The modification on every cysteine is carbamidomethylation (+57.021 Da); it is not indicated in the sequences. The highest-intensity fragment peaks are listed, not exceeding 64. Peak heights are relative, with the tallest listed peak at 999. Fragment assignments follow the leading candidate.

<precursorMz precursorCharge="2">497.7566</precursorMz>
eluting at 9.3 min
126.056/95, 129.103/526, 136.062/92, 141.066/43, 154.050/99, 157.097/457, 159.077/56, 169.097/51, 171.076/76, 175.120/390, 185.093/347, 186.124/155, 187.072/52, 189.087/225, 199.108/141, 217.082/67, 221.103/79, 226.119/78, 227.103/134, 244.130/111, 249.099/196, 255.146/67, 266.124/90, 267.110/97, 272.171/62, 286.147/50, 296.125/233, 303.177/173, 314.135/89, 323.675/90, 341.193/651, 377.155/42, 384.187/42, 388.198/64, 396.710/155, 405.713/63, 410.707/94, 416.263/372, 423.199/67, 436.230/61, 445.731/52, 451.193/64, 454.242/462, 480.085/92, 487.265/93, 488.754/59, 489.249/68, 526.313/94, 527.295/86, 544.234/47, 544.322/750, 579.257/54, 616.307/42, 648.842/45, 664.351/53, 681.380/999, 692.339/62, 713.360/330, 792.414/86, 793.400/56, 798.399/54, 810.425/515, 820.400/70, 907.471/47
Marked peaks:
- a2+, 157.097
- y1+, 175.120
- b2+, 185.093
- int. PE-CO, 199.108
- int. PE, 227.103
- int. EH-H2O, 249.099
- int. HQ, 266.124
- int. EH, 267.110
- b3-H2O+, 296.125
- y2+, 303.177
- b3+, 314.135
- y5++, 341.193
- y6-H2O++, 396.710
- y6++, 405.713
- b7++, 410.707
- y3+, 416.263
- a4+, 423.199
- y7-NH3++, 445.731
- b4+, 451.193
- y7++, 454.242
- p-H2O++, 488.754
- p-NH3++, 489.249
- y4-H2O+, 526.313
- y4-NH3+, 527.295
- y4+, 544.322
- b5+, 579.257
- y5-NH3+, 664.351
- y5+, 681.380
- b6+, 692.339
- y6-H2O+, 792.414
- y6-NH3+, 793.400
- y6+, 810.425
- b7+, 820.400
- y7+, 907.471
Best hit: SPEHQLQR 99%
Modified residues: none
Molecular formula: C41H67N15O14
Mass error: -0.5 ppm
Backbone bonds with an ion: 7 of 7
Species: Homo sapiens
Residues the ladder does not order: none

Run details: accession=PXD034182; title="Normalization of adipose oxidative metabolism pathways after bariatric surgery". Sample origin: Homo sapiens. Experimental condition: material: subcutaneous abdominal adipose tissue; clinical group: morbid obesity; time: baseline (at surgery). Digestion: trypsin. Spectra were acquired by HCD fragmentation; the instrument was Q Exactive HF.